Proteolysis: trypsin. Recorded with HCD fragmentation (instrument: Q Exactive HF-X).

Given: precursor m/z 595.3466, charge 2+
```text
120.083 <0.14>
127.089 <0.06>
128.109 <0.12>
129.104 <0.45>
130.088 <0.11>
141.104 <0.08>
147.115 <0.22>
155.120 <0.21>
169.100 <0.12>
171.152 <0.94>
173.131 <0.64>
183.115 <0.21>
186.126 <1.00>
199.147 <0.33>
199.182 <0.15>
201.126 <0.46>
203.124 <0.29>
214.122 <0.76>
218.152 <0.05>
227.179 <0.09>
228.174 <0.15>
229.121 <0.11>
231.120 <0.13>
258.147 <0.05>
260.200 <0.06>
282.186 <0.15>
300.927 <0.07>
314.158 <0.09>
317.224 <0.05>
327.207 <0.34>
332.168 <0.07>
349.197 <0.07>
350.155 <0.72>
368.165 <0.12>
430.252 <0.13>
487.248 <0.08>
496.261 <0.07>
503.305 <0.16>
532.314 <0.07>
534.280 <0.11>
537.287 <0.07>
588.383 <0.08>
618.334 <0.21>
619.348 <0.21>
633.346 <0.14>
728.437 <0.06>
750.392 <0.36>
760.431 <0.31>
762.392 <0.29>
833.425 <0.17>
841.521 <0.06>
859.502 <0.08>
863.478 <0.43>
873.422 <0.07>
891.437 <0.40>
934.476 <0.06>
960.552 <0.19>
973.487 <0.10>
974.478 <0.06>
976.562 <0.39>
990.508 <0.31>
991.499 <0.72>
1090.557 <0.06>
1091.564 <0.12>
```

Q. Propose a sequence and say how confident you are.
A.
1) NVIIMSSQVAK (fairly high, 90%)

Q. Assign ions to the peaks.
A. y1 at 147.115, y2 at 218.152, y3 at 317.224, y5 at 532.314, y6 at 619.348, y7 at 750.392, y8 at 863.478, y9 at 976.562, b2 at 214.122, b3 at 327.207, y1-H2O at 129.104, y1-NH3 at 130.088, y2-NH3 at 201.126, y5-NH3²⁺ at 258.147, a2 at 186.126, IMS-H2O internal at 314.158, IMS internal at 332.168
Looks chimeric with: VTVEEVNAAMK, 2+, precursor 595.82. Ions: y3 at 349.197, y5 at 534.280, y6 at 633.346, y7 at 762.392, y8 at 891.437, y9 at 990.508